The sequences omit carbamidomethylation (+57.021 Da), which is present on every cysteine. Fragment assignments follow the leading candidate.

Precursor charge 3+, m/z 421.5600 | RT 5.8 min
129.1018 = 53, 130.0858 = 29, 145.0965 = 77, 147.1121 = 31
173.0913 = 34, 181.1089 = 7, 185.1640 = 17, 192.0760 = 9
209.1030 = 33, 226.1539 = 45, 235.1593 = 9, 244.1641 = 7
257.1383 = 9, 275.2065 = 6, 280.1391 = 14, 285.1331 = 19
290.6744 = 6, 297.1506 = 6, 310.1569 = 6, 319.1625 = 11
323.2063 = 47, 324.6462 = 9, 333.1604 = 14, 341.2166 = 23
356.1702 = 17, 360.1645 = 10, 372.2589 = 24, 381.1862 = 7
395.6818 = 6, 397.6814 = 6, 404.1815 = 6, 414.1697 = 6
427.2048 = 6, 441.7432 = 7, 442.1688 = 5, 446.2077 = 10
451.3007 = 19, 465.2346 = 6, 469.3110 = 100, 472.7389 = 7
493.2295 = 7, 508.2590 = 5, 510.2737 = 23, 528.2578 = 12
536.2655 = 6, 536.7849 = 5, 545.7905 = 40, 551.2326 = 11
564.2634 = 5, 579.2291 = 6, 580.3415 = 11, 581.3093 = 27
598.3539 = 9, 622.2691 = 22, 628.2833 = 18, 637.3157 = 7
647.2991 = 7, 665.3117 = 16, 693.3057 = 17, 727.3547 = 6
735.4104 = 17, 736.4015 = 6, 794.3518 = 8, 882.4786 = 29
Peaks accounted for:
m/z 129.1018: y1-H2O
m/z 130.0858: y1-NH3
m/z 145.0965: a2
m/z 147.1121: y1
m/z 173.0913: b2
m/z 181.1089: internal AH-CO
m/z 209.1030: internal AH
m/z 226.1539: internal PK
m/z 235.1593: y4^2
m/z 257.1383: internal HF-CO
m/z 275.2065: y2
m/z 280.1391: internal AAH
m/z 285.1331: internal HF
m/z 290.6744: y5-H2O^2
m/z 323.2063: internal PPK
m/z 333.1604: b6^2
m/z 356.1702: internal AHF
m/z 372.2589: y3
m/z 381.1862: b4
m/z 397.6814: b7^2
m/z 427.2048: internal AAHF
m/z 441.7432: y7^2
m/z 446.2077: b8^2
m/z 451.3007: y4-H2O
m/z 469.3110: y4
m/z 493.2295: internal AHFH
m/z 510.2737: y8^2
m/z 528.2578: b5
m/z 536.7849: y9-H2O^2
m/z 545.7905: y9^2
m/z 551.2326: internal HFHE
m/z 580.3415: y5-H2O
m/z 581.3093: y10^2
m/z 598.3539: y5
m/z 637.3157: a6
m/z 647.2991: b6-H2O
m/z 665.3117: b6
m/z 735.4104: y6
m/z 794.3518: b7
m/z 882.4786: y7
Assignment: TAAHFHEPPKK, 0.90
Modifications: none
Explained intensity: 79%
Protein match: Probable RNA-binding protein 19 (RBM19, Q9Y4C8)
Protein's organism: Homo sapiens
Observed mass: 1261.658 Da
Order not fixed by the main ion series: none

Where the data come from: The sample comes from Homo sapiens. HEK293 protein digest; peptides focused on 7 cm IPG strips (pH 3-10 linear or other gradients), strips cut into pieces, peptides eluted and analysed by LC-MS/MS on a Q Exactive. Sample conditions: run type: fraction series; strain: HEK293; material: cells; dose: 1 mg peptide; fraction: 06. The digesting enzyme was trypsin. The fragments were produced by HCD.